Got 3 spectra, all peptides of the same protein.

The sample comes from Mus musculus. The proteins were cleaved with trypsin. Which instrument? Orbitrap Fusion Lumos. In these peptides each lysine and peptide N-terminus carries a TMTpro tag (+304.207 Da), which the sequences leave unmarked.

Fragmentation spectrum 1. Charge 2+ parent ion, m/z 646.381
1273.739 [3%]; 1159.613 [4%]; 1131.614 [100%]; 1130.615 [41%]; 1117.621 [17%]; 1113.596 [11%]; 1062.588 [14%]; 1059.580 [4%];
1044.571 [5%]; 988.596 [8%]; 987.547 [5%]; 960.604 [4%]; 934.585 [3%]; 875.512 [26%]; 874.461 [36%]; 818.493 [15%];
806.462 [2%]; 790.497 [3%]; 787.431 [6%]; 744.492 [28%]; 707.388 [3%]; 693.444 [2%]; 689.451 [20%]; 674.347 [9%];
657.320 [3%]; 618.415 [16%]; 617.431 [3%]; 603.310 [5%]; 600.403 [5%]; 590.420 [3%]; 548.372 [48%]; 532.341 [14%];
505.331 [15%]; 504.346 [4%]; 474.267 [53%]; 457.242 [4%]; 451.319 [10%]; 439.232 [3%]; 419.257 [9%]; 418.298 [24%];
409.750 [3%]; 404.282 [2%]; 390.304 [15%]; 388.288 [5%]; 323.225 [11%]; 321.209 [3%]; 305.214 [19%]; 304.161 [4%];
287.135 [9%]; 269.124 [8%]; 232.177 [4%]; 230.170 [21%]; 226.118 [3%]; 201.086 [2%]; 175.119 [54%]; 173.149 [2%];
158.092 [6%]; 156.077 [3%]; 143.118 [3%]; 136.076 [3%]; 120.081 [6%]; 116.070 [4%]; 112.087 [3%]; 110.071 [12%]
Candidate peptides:
1) ISIAEGIER, firm, 99%
Peaks accounted for: 112.09 imm. R-NH3 | 158.09 y1-NH3 | 175.12 y1 | 201.09 int(AE) | 287.14 y2-NH3 | 304.16 y2 | 305.21 intact tag | 390.30 a1 | 418.30 b1 | 457.24 y4-NH3 | 474.27 y4 | 505.33 b2 | 590.42 a3 | 600.40 b3-H2O | 603.31 y5 | 618.42 b3 | 657.32 y6-NH3 | 674.35 y6 | 689.45 b4 | 787.43 y7 | 790.50 a5 | 818.49 b5 | 874.46 y8 | 875.51 b6 | 960.60 a7 | 988.60 b7

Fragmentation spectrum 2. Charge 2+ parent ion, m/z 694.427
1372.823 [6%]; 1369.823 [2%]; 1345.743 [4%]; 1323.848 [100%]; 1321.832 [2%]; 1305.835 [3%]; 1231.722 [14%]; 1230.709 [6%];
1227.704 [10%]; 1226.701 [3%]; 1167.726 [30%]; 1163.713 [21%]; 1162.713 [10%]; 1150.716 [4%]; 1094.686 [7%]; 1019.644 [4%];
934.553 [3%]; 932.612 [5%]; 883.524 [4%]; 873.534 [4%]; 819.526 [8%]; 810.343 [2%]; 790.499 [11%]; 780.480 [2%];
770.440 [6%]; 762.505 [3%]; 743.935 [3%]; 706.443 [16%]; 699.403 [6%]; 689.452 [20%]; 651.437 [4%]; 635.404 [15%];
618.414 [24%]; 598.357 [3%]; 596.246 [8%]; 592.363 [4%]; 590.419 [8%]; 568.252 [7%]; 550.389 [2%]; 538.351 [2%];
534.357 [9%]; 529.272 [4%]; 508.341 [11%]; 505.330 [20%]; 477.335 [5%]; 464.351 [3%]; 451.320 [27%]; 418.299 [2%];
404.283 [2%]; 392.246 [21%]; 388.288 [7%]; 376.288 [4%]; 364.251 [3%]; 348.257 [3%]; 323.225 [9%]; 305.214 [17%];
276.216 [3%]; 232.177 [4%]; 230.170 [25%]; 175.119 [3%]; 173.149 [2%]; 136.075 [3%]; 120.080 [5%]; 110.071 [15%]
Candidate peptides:
1) SLLATM[Oxidation]K, firm, 99%
Peaks accounted for: 305.21 intact tag | 364.25 a1 | 392.25 b1 | 451.32 y1 | 477.34 a2 | 505.33 b2 | 534.36 y2-CH4SO | 590.42 a3 | 598.36 y2 | 618.41 b3 | 635.40 y3-CH4SO | 689.45 b4 | 699.40 y3 | 706.44 y4-CH4SO | 762.51 a5 | 770.44 y4 | 790.50 b5 | 819.53 y5-CH4SO | 873.53 b6-CH4SO | 883.52 y5 | 932.61 y6-CH4SO

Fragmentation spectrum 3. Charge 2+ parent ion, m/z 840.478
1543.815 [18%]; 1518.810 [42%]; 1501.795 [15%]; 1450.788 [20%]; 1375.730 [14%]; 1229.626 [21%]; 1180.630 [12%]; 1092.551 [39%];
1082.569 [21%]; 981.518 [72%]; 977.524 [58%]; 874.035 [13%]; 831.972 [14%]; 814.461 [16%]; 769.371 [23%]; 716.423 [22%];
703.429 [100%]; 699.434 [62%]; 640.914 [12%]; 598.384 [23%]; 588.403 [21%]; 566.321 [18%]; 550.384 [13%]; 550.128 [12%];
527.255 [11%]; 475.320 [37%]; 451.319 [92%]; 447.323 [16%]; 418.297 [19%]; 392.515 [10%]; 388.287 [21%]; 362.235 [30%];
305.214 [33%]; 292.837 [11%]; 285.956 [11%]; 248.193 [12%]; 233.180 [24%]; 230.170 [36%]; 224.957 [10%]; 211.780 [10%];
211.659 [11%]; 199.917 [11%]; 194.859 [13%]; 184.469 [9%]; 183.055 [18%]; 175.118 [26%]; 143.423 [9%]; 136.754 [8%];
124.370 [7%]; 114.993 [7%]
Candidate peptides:
1) GLIDYDTFK, firm, 99%
Peaks accounted for: 305.21 intact tag | 362.24 b1 | 447.32 a2 | 451.32 y1 | 475.32 b2 | 588.40 b3 | 598.38 y2 | 699.43 y3 | 703.43 b4 | 814.46 y4 | 977.52 y5 | 981.52 b6 | 1082.57 b7 | 1092.55 y6 | 1229.63 b8

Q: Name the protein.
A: Desmoplakin (Dsp, E9Q557).